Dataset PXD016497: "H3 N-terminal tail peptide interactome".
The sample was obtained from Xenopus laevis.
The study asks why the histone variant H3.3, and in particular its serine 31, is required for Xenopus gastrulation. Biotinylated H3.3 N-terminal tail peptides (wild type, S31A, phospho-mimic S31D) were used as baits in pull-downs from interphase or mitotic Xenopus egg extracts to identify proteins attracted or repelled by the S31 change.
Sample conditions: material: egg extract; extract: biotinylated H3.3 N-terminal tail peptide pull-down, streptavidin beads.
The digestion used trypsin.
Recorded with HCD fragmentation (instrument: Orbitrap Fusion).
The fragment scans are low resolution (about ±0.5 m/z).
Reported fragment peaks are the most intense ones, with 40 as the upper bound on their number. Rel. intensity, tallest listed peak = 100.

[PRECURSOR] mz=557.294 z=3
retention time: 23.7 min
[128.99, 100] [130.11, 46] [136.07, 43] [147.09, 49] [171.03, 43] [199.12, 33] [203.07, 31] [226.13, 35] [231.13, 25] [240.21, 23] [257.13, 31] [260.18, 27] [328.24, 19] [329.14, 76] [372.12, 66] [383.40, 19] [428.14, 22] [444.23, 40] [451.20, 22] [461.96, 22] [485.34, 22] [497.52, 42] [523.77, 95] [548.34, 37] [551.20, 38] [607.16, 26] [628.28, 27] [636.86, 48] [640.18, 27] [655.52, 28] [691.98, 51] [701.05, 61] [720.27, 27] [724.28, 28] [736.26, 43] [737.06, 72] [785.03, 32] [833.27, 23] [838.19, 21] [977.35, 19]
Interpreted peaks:
y1: 147.09
y2: 260.18
y11^2+: 636.86
y12^2+: 701.05
y13^2+: 736.26
y14^2+: 785.03
y14^3+: 523.77
b2: 199.12
a2: 171.03
y11-NH3^2+ or y11-H2O^2+: 628.28
imm(Y): 136.07
Putative peptide: TPAQYDAHELRGAIK 99%
Mods: none; Molecular formula: C73H116N22O23; Calculated mass: 1668.8584 Da; Intensity explained: 33%; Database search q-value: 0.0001; Neutral mass: 1668.860 Da